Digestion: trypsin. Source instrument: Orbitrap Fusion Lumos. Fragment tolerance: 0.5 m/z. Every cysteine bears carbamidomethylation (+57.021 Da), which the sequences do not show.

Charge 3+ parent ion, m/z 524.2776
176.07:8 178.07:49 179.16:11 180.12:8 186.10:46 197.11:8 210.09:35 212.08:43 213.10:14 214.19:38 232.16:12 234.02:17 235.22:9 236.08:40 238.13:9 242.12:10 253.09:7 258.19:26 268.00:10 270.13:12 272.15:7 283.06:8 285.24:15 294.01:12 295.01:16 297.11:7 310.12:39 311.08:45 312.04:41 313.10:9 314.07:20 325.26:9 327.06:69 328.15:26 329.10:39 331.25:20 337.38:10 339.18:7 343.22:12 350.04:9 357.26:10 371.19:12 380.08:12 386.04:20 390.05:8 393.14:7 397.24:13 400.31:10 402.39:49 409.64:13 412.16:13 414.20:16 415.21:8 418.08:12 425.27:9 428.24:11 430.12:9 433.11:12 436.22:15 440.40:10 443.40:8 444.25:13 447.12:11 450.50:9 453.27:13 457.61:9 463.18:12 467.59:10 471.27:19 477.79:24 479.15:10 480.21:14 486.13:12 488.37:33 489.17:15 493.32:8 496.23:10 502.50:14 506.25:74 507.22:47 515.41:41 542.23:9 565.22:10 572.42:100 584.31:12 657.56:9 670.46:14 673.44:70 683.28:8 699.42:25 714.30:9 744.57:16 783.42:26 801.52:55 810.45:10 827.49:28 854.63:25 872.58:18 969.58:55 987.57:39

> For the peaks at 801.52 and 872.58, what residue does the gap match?
Difference 71.06, in line with alanine (A) (residue mass 71.04).

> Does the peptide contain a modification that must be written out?
No reportable modification.

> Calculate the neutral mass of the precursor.
Taking the proton mass 1.00728 off the m/z and then multiplying by 3 gives 1569.811 Da.

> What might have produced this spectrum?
{"NVADAIDAGATGLAVGR": "confident, 99%"}

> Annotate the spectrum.
* 186.10 = a(2)
* 197.11 = b(2)-17
* 214.19 = b(2)
* 232.16 = y(2)
* 285.24 = b(3)
* 331.25 = y(3)
* 386.04 = b(8)^2+
* 400.31 = b(4)
* 402.39 = y(4)
* 453.27 = b(5)-18
* 471.27 = b(5)
* 515.41 = y(5)
* 572.42 = y(6)
* 584.31 = b(6)
* 670.46 = b(15)^2+ or y(15)-18^2+
* 673.44 = y(7)
* 699.42 = b(7)
* 744.57 = y(8)
* 801.52 = y(9)
* 827.49 = b(9)
* 872.58 = y(10)
* 987.57 = y(11)